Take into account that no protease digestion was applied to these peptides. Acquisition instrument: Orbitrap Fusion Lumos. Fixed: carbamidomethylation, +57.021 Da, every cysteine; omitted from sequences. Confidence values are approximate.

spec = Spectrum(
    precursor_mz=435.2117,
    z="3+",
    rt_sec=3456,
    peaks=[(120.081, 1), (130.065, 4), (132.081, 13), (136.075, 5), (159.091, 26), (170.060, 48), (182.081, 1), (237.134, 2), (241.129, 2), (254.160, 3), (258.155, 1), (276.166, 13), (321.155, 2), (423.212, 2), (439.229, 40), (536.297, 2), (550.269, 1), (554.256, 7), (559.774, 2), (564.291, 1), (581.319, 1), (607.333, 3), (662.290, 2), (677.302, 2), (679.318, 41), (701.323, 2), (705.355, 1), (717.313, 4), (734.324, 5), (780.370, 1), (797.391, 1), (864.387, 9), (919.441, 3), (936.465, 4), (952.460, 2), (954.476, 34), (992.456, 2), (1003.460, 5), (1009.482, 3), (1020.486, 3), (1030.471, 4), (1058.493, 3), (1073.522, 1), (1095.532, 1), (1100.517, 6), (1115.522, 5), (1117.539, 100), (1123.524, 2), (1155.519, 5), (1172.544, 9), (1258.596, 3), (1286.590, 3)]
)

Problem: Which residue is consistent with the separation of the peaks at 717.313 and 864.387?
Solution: The gap equals 147.074 and corresponds to phenylalanine (F), which has a residue mass of 147.068.

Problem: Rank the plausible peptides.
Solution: WPRFYDTRY
Confidence: high, 99%

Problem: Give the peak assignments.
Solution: 1117.539 y8; 679.318 internal PRFYD; 439.229 y3; 159.091 W immonium; 864.387 y6; 554.256 y4; 1100.517 y8-NH3; 136.075 Y immonium; 1003.460 y7-NH3; 717.313 y5; 254.160 internal PR; 1020.486 y7; 423.212 b3-NH3; 321.155 y2-NH3; 780.370 internal PRFYDT; 564.291 internal PRFY; 258.155 internal TR; 182.081 y1; 120.081 F immonium; 550.269 y8-H2O++

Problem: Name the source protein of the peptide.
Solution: 5'-3' exonuclease PLD3 (PLD3, Q8IV08, Homo sapiens), residues 265 to 273.